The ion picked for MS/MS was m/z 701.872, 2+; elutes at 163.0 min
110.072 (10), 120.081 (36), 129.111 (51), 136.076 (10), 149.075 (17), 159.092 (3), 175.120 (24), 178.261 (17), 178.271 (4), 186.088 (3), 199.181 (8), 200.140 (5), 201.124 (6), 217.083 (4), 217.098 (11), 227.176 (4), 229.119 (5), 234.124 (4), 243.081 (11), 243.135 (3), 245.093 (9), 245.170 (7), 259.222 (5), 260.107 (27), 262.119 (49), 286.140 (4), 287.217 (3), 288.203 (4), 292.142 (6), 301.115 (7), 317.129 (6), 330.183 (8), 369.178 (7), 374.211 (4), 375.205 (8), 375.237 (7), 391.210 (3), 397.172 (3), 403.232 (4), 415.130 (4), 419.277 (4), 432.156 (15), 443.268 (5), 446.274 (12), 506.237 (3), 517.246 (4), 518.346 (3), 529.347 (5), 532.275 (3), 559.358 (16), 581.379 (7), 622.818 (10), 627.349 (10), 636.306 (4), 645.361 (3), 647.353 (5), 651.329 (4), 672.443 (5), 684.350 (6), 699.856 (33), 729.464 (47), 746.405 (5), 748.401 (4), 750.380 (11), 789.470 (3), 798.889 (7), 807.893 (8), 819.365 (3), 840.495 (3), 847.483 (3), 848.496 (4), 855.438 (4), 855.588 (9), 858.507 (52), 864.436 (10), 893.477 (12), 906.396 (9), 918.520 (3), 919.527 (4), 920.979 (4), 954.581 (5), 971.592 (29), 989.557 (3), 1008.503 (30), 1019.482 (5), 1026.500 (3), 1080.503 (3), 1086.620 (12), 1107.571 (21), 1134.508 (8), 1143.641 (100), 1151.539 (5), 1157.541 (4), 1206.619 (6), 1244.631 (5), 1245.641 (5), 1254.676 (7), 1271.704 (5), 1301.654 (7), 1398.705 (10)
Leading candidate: MQGDIEGLLASIR
Match confidence: firm, 99%
Modified residues: none
Chemical formula: C59H103N17O20S
Calculated monoisotopic mass: 1401.7286 Da
Share of listed intensity explained: 39%
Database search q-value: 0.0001
Source protein: Plasmid partitioning protein RepBd (RHE_PD00353, O33978)
Species: Rhizobium etli
Neutral mass: 1401.729 Da
Order taken from the database: none
Fragment matches:
- y_1, 175.120
- b_2-NH3, 243.081
- b_2, 260.107
- int GDI, 286.140
- y_2, 288.203
- int QGD, 301.115
- b_3, 317.129
- y_3, 375.237
- b_4-NH3, 415.130
- b_4, 432.156
- y_4, 446.274
- y_5, 559.358
- y_12-H2O++, 627.349
- y_6, 672.443
- y_7, 729.464
- y_8-H2O, 840.495
- y_8, 858.507
- y_9, 971.592
- y_10, 1086.620
- y_11, 1143.641
- y_12-NH3, 1254.676
- y_12, 1271.704
Likely interfering peptide: FNIIDTPGHVDFTIEVER, charge 3, m/z 701.36; its peaks: b_2 262.119, b_3 375.205, y_3 403.232, y_4 532.275, y_5 645.361, y_6 746.405, y_7 893.477, y_8 1008.503, y_9 1107.571, y_10 1244.631, y_11 1301.654, y_12 1398.705

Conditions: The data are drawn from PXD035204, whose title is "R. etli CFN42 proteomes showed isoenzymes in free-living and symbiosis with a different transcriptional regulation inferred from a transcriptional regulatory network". The sample is from Rhizobium etli CFN 42. Recorded for this sample: strain: CFN42; material: free-living cells; setting: free-living culture; time: 6 h growth; medium: minimal medium with ammonium chloride and succinate. The proteins were cleaved with trypsin. Acquisition: HCD on LTQ.